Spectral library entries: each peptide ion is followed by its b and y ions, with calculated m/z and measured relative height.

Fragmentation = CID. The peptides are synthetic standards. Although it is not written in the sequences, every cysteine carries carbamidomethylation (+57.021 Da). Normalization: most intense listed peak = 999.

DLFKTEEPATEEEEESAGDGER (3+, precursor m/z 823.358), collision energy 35
MZ=304.16 rel=30 annotation=y2
MZ=361.18 rel=270 annotation=y3
MZ=376.19 rel=20 annotation=b3
MZ=476.21 rel=220 annotation=y4
MZ=504.28 rel=20 annotation=b4
MZ=516.26 rel=40 annotation=b9++
MZ=533.23 rel=999 annotation=y5
MZ=539.72 rel=20 annotation=y10++
MZ=566.78 rel=30 annotation=b10++
MZ=604.27 rel=430 annotation=y6
MZ=605.33 rel=120 annotation=b5
MZ=631.30 rel=20 annotation=b11++
MZ=668.76 rel=30 annotation=y12++
MZ=691.30 rel=470 annotation=y7
MZ=695.82 rel=90 annotation=b12++
MZ=719.28 rel=30 annotation=y13++
MZ=734.37 rel=90 annotation=b6
MZ=760.34 rel=140 annotation=b13++
MZ=803.33 rel=460 annotation=y15++
MZ=863.41 rel=440 annotation=b7
MZ=867.85 rel=50 annotation=y16++
MZ=889.39 rel=500 annotation=b15++
MZ=932.90 rel=430 annotation=b16++
MZ=949.39 rel=140 annotation=y9
MZ=960.47 rel=240 annotation=b8
MZ=968.42 rel=729 annotation=b17++
MZ=982.90 rel=10 annotation=y18++
MZ=996.93 rel=320 annotation=b18++
MZ=1031.50 rel=90 annotation=b9
MZ=1046.94 rel=40 annotation=y19++
MZ=1054.44 rel=230 annotation=b19++
MZ=1078.43 rel=90 annotation=y10
MZ=1082.96 rel=80 annotation=b20++
MZ=1120.48 rel=30 annotation=y20++
MZ=1132.55 rel=70 annotation=b10
MZ=1147.48 rel=210 annotation=b21++
MZ=1207.47 rel=40 annotation=y11
MZ=1261.59 rel=50 annotation=b11
MZ=1336.51 rel=20 annotation=y12
MZ=1390.64 rel=30 annotation=b12
MZ=1519.68 rel=20 annotation=b13

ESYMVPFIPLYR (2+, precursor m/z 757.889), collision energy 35
MZ=380.15 rel=20 annotation=b3
MZ=511.19 rel=40 annotation=b4
MZ=548.32 rel=140 annotation=y4
MZ=610.25 rel=300 annotation=b5
MZ=661.40 rel=20 annotation=y5
MZ=693.37 rel=10 annotation=y11++
MZ=707.31 rel=10 annotation=b6
MZ=905.52 rel=999 annotation=y7
MZ=967.46 rel=70 annotation=b8
MZ=1004.59 rel=60 annotation=y8
MZ=1135.63 rel=20 annotation=y9

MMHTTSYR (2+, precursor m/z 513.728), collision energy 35
MZ=263.09 rel=30 annotation=b2
MZ=338.18 rel=20 annotation=y2
MZ=382.69 rel=999 annotation=y6++
MZ=400.15 rel=170 annotation=b3
MZ=425.21 rel=50 annotation=y3
MZ=448.21 rel=110 annotation=y7++
MZ=501.19 rel=60 annotation=b4
MZ=526.26 rel=150 annotation=y4
MZ=602.24 rel=10 annotation=b5
MZ=627.31 rel=430 annotation=y5
MZ=764.37 rel=250 annotation=y6
MZ=895.41 rel=40 annotation=y7

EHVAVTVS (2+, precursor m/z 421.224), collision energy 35
MZ=205.12 rel=90 annotation=y2
MZ=306.17 rel=200 annotation=y3
MZ=319.17 rel=10 annotation=b6++
MZ=356.70 rel=10 annotation=y7++
MZ=368.70 rel=999 annotation=b7++
MZ=405.23 rel=20 annotation=y4
MZ=437.21 rel=30 annotation=b4
MZ=476.27 rel=10 annotation=y5
MZ=536.28 rel=350 annotation=b5
MZ=575.34 rel=20 annotation=y6
MZ=637.33 rel=270 annotation=b6
MZ=736.40 rel=639 annotation=b7

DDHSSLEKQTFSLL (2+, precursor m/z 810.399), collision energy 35
MZ=245.19 rel=20 annotation=y2
MZ=332.22 rel=20 annotation=y3
MZ=368.12 rel=50 annotation=b3
MZ=455.15 rel=60 annotation=b4
MZ=456.71 rel=10 annotation=b8++
MZ=479.29 rel=40 annotation=y4
MZ=520.74 rel=30 annotation=b9++
MZ=539.81 rel=20 annotation=y9++
MZ=542.18 rel=60 annotation=b5
MZ=571.26 rel=40 annotation=b10++
MZ=580.33 rel=50 annotation=y5
MZ=626.84 rel=80 annotation=y11++
MZ=644.79 rel=280 annotation=b11++
MZ=655.27 rel=120 annotation=b6
MZ=688.31 rel=290 annotation=b12++
MZ=695.37 rel=170 annotation=y12++
MZ=708.39 rel=50 annotation=y6
MZ=744.85 rel=999 annotation=b13++
MZ=752.89 rel=170 annotation=y13++
MZ=784.31 rel=440 annotation=b7
MZ=836.49 rel=120 annotation=y7
MZ=912.41 rel=90 annotation=b8
MZ=965.53 rel=100 annotation=y8
MZ=1040.46 rel=100 annotation=b9
MZ=1078.61 rel=60 annotation=y9
MZ=1141.51 rel=110 annotation=b10
MZ=1165.65 rel=100 annotation=y10
MZ=1252.68 rel=100 annotation=y11
MZ=1288.58 rel=150 annotation=b11
MZ=1375.61 rel=40 annotation=b12

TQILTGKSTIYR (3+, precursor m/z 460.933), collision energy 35
MZ=230.11 rel=150 annotation=b2
MZ=338.18 rel=10 annotation=y2
MZ=343.20 rel=40 annotation=b3
MZ=412.73 rel=30 annotation=y7++
MZ=451.27 rel=20 annotation=y3
MZ=519.80 rel=250 annotation=y9++
MZ=576.34 rel=999 annotation=y10++
MZ=639.35 rel=30 annotation=y5
MZ=640.37 rel=40 annotation=y11++

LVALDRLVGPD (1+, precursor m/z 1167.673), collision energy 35
MZ=397.28 rel=20 annotation=b4
MZ=512.31 rel=20 annotation=b5
MZ=656.37 rel=999 annotation=y6
MZ=668.41 rel=340 annotation=b6
MZ=771.40 rel=100 annotation=y7
MZ=781.49 rel=140 annotation=b7
MZ=880.56 rel=260 annotation=b8
MZ=884.48 rel=50 annotation=y8
MZ=937.58 rel=240 annotation=b9
MZ=955.52 rel=190 annotation=y9
MZ=1034.64 rel=300 annotation=b10
MZ=1054.59 rel=40 annotation=y10

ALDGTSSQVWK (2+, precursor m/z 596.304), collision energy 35
MZ=185.13 rel=138 annotation=b2
MZ=300.16 rel=108 annotation=b3
MZ=333.19 rel=369 annotation=y2
MZ=357.18 rel=31 annotation=b4
MZ=432.26 rel=108 annotation=y3
MZ=458.22 rel=184 annotation=b5
MZ=504.24 rel=230 annotation=y9++
MZ=545.26 rel=77 annotation=b6
MZ=560.32 rel=184 annotation=y4
MZ=632.29 rel=31 annotation=b7
MZ=647.35 rel=230 annotation=y5
MZ=734.38 rel=599 annotation=y6
MZ=760.35 rel=77 annotation=b8
MZ=835.43 rel=154 annotation=y7
MZ=859.42 rel=307 annotation=b9
MZ=892.45 rel=353 annotation=y8
MZ=1007.48 rel=999 annotation=y9
MZ=1045.49 rel=246 annotation=b10

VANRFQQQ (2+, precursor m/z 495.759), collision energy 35
MZ=147.08 rel=110 annotation=y1
MZ=171.11 rel=60 annotation=b2
MZ=275.14 rel=200 annotation=y2
MZ=285.16 rel=20 annotation=b3
MZ=358.70 rel=30 annotation=b6++
MZ=403.19 rel=410 annotation=y3
MZ=410.71 rel=60 annotation=y6++
MZ=422.72 rel=140 annotation=b7++
MZ=441.26 rel=230 annotation=b4
MZ=446.23 rel=110 annotation=y7++
MZ=550.26 rel=130 annotation=y4
MZ=588.33 rel=260 annotation=b5
MZ=706.36 rel=50 annotation=y5
MZ=716.38 rel=999 annotation=b6
MZ=820.41 rel=310 annotation=y6
MZ=844.44 rel=919 annotation=b7
MZ=891.44 rel=40 annotation=y7